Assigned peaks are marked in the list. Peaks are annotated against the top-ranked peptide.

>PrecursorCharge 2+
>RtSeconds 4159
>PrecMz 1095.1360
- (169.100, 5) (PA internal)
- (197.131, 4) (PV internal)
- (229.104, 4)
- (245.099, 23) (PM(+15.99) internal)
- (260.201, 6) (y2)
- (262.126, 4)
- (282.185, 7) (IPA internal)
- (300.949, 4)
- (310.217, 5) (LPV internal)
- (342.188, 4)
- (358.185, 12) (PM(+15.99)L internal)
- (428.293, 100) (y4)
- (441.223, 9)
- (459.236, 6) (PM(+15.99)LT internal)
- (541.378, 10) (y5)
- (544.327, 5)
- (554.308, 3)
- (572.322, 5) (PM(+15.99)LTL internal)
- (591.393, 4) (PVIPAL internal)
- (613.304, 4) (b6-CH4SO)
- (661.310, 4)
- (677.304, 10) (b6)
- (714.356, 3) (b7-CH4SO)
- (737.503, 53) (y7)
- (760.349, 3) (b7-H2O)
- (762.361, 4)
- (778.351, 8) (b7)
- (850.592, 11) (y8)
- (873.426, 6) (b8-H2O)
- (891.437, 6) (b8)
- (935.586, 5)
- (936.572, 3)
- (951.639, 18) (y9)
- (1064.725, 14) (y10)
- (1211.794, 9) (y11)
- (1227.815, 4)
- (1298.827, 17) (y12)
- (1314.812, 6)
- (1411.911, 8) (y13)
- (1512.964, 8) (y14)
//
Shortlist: {"GFDPM(+15.99)LTLSFLTLPVIPALK": 0.99}
Precursor mass error: +16.3 ppm | Intensity explained: 86% | Cleavages seen: 11 of 19

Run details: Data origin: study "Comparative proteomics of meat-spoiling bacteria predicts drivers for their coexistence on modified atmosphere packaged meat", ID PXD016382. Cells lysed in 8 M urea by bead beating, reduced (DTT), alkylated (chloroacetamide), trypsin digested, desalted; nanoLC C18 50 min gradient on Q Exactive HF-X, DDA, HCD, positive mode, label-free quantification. The sample: material: bacterial cells; medium: meat simulation medium; time: exponential growth phase. Protease: trypsin. The instrument in this experiment was Q Exactive HF-X; ions were fragmented by HCD.